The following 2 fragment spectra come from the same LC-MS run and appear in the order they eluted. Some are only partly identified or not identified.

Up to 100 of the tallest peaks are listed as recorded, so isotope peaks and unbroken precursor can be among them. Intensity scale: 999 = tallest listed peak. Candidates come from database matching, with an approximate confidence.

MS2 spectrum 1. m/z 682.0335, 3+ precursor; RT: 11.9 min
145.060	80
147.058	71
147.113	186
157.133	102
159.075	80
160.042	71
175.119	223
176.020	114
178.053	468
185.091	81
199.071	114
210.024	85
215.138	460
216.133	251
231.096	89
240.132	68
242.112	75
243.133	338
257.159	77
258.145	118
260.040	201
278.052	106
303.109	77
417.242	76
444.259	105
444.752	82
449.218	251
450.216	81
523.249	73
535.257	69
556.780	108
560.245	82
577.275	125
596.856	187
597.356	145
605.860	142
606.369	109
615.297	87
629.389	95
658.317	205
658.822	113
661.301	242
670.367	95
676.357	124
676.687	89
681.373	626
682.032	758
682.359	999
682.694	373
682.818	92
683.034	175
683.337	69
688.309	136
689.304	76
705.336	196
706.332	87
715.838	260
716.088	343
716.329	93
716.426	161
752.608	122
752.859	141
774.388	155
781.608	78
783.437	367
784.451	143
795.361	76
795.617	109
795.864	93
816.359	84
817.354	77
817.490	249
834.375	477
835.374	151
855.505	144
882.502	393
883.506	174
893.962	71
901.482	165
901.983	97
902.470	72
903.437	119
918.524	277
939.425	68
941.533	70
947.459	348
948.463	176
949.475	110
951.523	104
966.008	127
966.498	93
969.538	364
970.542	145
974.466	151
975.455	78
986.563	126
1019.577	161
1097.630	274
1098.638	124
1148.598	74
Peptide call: LEALRAEVSKLEQQC(pam)QK
Assignment confidence: medium
Annotated peaks: 147.113: y1, 215.138: a2, 243.133: b2, 257.159: y2-H2O, 258.145: y2-NH3, 449.218: y3, 560.245: y4-NH3, 577.275: y4, 596.856: b11-H2O++, 597.356: b11-H2O++ iso1, 605.860: b11++, 676.357: precursor-NH3+++, 676.687: precursor-NH3+++ iso1, 682.032: precursor+++, 688.309: y5-NH3, 705.336: y5, 783.437: b7, 816.359: y6-H2O, 834.375: y6, 835.374: y6 iso1, 882.502: b8, 883.506: b8 iso1, 901.482: y15++, 901.983: y15++ iso1, 941.533: a9, 947.459: y7, 948.463: y7 iso1, 949.475: y7 iso2, 951.523: b9-H2O, 966.008: y16++, 969.538: b9, 970.542: b9 iso1, 1097.630: b10, 1098.638: b10 iso1

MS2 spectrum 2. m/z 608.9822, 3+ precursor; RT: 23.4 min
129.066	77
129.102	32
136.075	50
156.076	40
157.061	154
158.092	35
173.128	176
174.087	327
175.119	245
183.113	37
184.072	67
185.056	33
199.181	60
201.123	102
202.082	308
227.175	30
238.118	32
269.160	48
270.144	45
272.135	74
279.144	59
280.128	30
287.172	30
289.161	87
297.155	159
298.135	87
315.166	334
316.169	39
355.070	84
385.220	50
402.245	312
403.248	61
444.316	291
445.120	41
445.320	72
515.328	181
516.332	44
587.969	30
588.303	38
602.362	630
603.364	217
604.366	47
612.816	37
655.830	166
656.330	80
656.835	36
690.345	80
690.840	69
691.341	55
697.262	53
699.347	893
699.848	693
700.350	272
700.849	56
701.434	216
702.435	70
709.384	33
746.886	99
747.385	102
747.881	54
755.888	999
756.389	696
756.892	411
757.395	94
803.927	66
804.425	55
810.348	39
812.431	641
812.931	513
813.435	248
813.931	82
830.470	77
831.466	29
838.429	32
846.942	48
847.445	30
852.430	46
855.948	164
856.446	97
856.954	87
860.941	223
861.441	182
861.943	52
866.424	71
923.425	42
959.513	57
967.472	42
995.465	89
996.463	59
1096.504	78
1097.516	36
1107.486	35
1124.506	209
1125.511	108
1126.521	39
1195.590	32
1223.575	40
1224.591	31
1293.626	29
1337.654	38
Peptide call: NSLISSLEEEVSILNR and a sodium ion in place of a proton (+21.982 Da), position not fixed by the fragments
Assignment confidence: fairly high
Protein match: Nuclear mitotic apparatus protein 1 (NUMA1, Q14980)
Species: Homo sapiens
Annotated peaks: 158.092: y1-NH3, 173.128: int SL-CO, 174.087: a2, 175.119: y1, 183.113: int SL-H2O, 184.072: b2-H2O, 185.056: b2-NH3, 199.181: int LI-CO, 201.123: int SL, 202.082: b2, 227.175: int LI, 272.135: y2-NH3, 287.172: a3, 289.161: y2, 297.155: b3-H2O, 315.166: b3, 316.169: b3 iso1, 385.220: y3-NH3, 402.245: y3, 403.248: y3 iso1, 515.328: y4, 516.332: y4 iso1, 602.362: y5, 603.364: y5 iso1, 604.366: y5 iso2, 655.830: y11++, 656.330: y11++ iso1, 656.835: y11++ iso2, 690.345: y12-H2O++, 690.840: y12-H2O++ iso1, 691.341: y12-H2O++ iso2, 699.347: y12++, 699.848: y12++ iso1, 700.350: y12++ iso2, 700.849: y12++ iso3, 701.434: y6, 702.435: y6 iso1, 746.886: y13-H2O++, 747.385: y13-H2O++ iso1, 747.881: y13-H2O++ iso2, 755.888: y13++, 756.389: y13++ iso1, 756.892: y13++ iso2, 757.395: y13++ iso3, 812.431: y14++, 812.931: y14++ iso1, 813.435: y14++ iso2, 813.931: y14++ iso3, 830.470: y7, 831.466: y7 iso1, 838.429: a8, 846.942: y15-H2O++, 847.445: y15-H2O++ iso1, 855.948: y15++, 856.446: y15++ iso1, 856.954: y15++ iso2, 866.424: b8, 959.513: y8, 967.472: a9, 995.465: b9, 996.463: b9 iso1, 1107.486: b10-NH3, 1124.506: b10, 1125.511: b10 iso1, 1126.521: b10 iso2, 1223.575: b11, 1293.626: y11-NH3

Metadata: The material is from Homo sapiens. WRNIP1 was immunoprecipitated from human clear cell renal cell carcinoma 786-O cells, treated with the proteasome inhibitor MG132, to identify its binding partners by mass spectrometry. MG132-treated (6 h) 786-O cells lysed in NETN buffer; anti-WRNIP1 immunoprecipitation with protein A/G beads; SDS-PAGE, in-gel trypsin digestion; nanoLC (EASY-nLC 1000) on Q Exactive. The sample: strain: 786-O; material: cell lysate immunoprecipitate; health: clear cell renal cell carcinoma; treatment: MG132; time: 6 h; extract: anti-WRNIP1 immunoprecipitation. Digestion protease: trypsin. The instrument was Q Exactive HF, and the fragmentation method was HCD.